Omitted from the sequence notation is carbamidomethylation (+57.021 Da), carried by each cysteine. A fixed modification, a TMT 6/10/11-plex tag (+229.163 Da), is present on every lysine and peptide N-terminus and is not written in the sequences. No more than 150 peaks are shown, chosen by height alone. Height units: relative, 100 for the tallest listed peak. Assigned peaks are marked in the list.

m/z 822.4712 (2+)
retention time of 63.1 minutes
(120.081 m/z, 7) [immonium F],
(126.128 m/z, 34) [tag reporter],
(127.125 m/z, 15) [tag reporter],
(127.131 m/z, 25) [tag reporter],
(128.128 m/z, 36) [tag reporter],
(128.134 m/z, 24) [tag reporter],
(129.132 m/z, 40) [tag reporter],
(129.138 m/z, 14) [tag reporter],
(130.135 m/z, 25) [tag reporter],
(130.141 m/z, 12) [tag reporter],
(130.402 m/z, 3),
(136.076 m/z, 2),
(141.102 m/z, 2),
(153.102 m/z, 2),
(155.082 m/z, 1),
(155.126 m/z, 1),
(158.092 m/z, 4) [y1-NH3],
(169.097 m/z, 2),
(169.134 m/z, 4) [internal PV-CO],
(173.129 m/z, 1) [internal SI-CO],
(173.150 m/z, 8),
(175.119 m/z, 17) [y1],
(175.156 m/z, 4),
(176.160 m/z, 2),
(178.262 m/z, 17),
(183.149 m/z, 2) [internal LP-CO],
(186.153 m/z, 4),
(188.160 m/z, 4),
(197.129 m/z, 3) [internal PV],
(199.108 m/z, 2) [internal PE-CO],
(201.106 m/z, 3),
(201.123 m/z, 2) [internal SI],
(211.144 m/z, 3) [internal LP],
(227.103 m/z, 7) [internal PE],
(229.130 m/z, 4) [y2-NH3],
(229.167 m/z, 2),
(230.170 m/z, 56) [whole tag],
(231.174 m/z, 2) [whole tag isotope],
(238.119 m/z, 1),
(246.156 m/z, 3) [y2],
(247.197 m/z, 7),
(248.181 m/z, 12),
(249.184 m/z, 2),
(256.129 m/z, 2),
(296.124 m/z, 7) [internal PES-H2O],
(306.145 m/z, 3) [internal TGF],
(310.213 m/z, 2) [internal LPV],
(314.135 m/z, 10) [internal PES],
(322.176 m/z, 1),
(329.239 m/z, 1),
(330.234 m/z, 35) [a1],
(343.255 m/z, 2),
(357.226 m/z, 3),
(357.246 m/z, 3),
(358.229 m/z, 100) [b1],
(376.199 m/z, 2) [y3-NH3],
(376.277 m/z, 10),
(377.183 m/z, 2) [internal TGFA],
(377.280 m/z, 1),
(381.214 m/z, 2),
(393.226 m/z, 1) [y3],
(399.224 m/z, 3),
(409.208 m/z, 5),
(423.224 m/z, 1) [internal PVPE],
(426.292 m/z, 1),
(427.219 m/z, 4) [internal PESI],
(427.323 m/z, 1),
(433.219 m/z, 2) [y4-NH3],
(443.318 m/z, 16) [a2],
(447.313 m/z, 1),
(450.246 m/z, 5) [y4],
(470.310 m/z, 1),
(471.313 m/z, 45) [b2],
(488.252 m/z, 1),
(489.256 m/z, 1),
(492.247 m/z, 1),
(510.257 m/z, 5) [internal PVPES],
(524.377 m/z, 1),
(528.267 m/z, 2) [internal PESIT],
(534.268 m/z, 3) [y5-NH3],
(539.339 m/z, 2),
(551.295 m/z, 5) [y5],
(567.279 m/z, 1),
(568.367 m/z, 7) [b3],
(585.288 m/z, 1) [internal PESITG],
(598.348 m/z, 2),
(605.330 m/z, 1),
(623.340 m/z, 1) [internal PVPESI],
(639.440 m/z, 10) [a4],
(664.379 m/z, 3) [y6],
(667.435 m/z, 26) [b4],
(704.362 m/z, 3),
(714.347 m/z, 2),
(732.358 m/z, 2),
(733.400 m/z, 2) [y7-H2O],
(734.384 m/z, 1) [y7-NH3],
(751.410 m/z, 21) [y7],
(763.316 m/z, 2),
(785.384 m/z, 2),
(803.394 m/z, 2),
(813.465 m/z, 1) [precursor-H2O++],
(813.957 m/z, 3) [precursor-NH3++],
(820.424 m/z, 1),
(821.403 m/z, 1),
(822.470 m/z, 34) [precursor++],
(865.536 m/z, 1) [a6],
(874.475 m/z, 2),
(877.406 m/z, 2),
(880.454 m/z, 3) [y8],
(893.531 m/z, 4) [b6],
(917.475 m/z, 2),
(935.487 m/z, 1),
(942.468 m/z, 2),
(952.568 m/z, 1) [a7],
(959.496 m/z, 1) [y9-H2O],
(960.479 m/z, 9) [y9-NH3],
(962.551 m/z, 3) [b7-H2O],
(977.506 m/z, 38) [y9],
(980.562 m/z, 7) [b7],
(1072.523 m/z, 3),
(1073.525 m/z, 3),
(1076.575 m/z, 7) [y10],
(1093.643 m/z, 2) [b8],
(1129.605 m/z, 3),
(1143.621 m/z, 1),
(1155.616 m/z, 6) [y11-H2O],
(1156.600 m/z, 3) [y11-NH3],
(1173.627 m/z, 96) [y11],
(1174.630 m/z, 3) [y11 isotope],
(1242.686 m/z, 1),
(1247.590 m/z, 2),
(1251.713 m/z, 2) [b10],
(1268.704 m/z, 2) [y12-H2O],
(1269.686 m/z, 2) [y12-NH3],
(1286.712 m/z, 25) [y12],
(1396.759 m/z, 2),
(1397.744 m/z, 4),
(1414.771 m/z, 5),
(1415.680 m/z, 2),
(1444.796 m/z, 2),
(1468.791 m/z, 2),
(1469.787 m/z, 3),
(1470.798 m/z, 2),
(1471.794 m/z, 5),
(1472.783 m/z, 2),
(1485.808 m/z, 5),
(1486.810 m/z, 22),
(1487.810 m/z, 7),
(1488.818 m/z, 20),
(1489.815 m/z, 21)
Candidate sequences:
  QLPVPESITGFAR - secure
Modified residues: only the fixed ones | Calculated monoisotopic mass: 1642.9245 Da | Precursor error: +2.0 ppm | Bonds covered: 12 of 12 | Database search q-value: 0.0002 | Taxon: Cricetulus griseus | Measured neutral mass: 1642.928 Da | Residues the ladder does not order: none

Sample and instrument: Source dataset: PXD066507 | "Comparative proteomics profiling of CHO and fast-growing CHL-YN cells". The sample material stems from Cricetulus griseus. Sample conditions: tmt channels: CHO-K1-IgG cells, CHL-YN-IgG cells, lung tissue (triplicates); fraction: 12. Digest: trypsin. The instrument in this experiment was Orbitrap Fusion Lumos; ions were fragmented by HCD.